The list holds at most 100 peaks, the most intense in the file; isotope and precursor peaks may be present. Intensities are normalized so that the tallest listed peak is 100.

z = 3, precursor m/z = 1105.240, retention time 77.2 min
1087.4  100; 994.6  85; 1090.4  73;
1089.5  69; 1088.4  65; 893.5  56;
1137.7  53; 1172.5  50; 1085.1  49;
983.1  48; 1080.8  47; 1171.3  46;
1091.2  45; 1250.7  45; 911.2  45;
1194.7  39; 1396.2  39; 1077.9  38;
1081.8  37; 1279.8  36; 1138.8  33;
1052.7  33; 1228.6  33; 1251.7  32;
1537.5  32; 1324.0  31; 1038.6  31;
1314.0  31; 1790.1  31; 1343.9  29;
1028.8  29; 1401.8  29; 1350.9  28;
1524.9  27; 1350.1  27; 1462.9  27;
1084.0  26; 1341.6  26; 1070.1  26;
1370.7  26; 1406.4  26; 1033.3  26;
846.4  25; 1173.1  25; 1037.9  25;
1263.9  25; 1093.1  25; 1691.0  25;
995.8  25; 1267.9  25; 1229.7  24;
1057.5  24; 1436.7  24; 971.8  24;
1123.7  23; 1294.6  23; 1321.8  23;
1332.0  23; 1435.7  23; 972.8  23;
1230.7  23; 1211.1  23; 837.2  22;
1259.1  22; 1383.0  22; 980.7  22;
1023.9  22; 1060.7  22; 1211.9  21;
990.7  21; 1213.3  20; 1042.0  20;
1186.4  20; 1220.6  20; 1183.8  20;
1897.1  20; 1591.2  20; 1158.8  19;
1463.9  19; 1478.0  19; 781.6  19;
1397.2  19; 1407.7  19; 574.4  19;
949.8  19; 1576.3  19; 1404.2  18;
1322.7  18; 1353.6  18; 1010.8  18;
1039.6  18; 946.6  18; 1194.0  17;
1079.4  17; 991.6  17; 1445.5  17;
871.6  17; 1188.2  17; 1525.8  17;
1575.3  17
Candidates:
#1 QIAINAGLEGAVIVQNVVNSEAETGFDALNEK (prob. 0.90)
PTMs: none
Molecular formula: C143H233N39O51
Share of listed intensity explained: 33%
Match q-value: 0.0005
From protein: Chaperonin GroEL (groEL, Q18CT5)
Residues: 452-483
Species: Clostridioides difficile
Precursor neutral mass: 3312.698 Da
Order not fixed by the main ion series: Q1-G7, E9-A11, N16-V17, N19-E21, G25-D27, N30-K32
Annotated peaks:
* 1087.4 = b22-H2O 2+
* 994.6 = y9
* 1089.5 = y20 2+
* 893.5 = y8
* 1137.7 = b12
* 983.1 = y18 2+
* 1250.7 = b13
* 1194.7 = y11
* 1251.7 = b13 iso1
* 1324.0 = y25 2+
* 1038.6 = b11
* 1790.1 = b18
* 1524.9 = y14
* 1462.9 = b29 2+
* 1370.7 = b27 2+
* 1406.4 = b28 2+
* 1691.0 = b17
* 1123.7 = y10
* 1321.8 = a14
* 1211.1 = b24 2+
* 837.2 = b17-H2O 2+
* 1060.7 = b21 2+
* 1478.0 = b15
* 781.6 = b8
* 574.4 = y5
* 1039.6 = b11 iso1
* 1525.8 = y14 iso1
* 1575.3 = b31-H2O 2+

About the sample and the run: The analysed material came from Clostridioides difficile 630. Sample details: strain: 630Δerm; material: cells; extract: cytosolic protein fraction; medium: brain heart infusion (BHI) complex medium; time: late exponential phase; internal standard: 15N-labelled cells grown on 15N-CDCM. Proteins were subjected to digestion with trypsin. MS/MS on LTQ Orbitrap Velos, fragmentation by CID. Low-resolution MS/MS; allow 0.5 m/z on fragment masses.